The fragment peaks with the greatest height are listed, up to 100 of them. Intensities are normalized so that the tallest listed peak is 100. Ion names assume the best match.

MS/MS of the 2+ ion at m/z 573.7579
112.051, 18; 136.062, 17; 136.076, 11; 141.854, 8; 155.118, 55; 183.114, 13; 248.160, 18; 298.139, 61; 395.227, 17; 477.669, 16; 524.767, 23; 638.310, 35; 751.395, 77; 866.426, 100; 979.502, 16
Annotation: 183.11 [b_2-H3PO4], 248.16 [y_2], 298.14 [b_3-H3PO4], 395.23 [y_3], 524.77 [precursor-H3PO4++], 638.31 [y_5], 751.40 [y_6], 866.43 [y_7], 979.50 [y_8]
ID: S[Phospho]LDINEFTK
Confidence: 99%
Theoretical neutral mass: 1145.5006 Da
Precursor mass error: +0.6 ppm
Explained intensity: 74%
Protein: EF-hand domain-containing protein (A0A913X2K3)
Position in protein: 56-64

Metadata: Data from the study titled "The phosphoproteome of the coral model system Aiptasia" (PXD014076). Organism(s): Exaiptasia diaphana. Phosphoproteomics of the sea anemone Aiptasia comparing aposymbiotic (symbiont-free) and symbiotic anemones. The protease here was trypsin. Note that fragments of known charge are reported as if singly charged.